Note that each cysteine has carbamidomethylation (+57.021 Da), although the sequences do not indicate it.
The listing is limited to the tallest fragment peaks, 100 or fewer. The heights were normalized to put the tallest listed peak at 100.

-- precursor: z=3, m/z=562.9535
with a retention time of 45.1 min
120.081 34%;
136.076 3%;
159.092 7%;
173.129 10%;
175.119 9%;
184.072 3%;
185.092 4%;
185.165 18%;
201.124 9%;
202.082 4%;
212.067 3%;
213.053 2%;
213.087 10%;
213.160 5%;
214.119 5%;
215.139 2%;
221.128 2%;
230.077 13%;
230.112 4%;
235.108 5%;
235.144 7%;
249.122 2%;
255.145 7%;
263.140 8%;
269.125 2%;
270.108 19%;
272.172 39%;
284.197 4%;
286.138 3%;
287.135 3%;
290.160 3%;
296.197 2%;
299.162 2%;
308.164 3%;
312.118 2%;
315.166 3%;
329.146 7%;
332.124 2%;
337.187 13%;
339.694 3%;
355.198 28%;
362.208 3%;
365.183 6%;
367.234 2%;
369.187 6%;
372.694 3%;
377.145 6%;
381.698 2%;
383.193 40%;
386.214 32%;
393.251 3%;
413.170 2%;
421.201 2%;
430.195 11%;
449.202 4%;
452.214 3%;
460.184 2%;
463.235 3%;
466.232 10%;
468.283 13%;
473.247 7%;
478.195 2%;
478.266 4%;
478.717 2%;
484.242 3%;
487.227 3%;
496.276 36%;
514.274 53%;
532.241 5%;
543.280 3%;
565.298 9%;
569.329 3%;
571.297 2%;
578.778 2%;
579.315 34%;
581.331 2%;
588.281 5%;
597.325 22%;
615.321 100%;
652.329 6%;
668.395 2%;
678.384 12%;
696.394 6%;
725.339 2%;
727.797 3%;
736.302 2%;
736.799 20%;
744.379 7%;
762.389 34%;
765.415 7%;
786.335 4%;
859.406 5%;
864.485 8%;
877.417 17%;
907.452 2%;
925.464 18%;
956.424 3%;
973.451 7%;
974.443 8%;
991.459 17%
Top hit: PDGIITVNDFTQNPR
Probability: 50%
Also possible: PDGLITVNDFTQNPR (50%)
Measured neutral mass: 1685.839 Da
Fragment ions (first sequence): {"175.119": "y1", "272.172": "y2", "386.214": "y3", "514.274": "y4", "615.321": "y5", "308.164": "y5^2", "762.389": "y6", "381.698": "y6^2", "877.417": "y7", "991.459": "y8", "213.087": "b2", "270.108": "b3", "383.193": "b4", "496.276": "b5", "597.325": "b6", "696.394": "b7", "925.464": "b9", "255.145": "y2-NH3", "369.187": "y3-NH3", "299.162": "y5-H2O^2", "744.379": "y6-H2O", "372.694": "y6-H2O^2", "859.406": "y7-H2O", "973.451": "y8-H2O", "487.227": "y8-H2O^2", "365.183": "b4-H2O", "478.266": "b5-H2O", "579.315": "b6-H2O", "678.384": "b7-H2O", "907.452": "b9-H2O", "185.092": "a2", "355.198": "a4", "468.283": "a5", "569.329": "a6", "668.395": "a7", "173.129": "internal TV-CO", "201.124": "internal TV", "202.082": "internal ND-CO", "214.119": "internal VN", "215.139": "internal IT", "221.128": "internal FT-CO", "230.077": "internal ND", "230.112": "internal TQ", "249.122": "internal FT", "284.197": "internal GII", "286.138": "internal DGI", "315.166": "internal TVN", "329.146": "internal VND", "377.145": "internal NDF", "430.195": "internal TVND", "478.195": "internal NDFT", "120.081": "Imm-F"}

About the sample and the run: The biological material was derived from Homo sapiens. MS/MS fragmentation: HCD.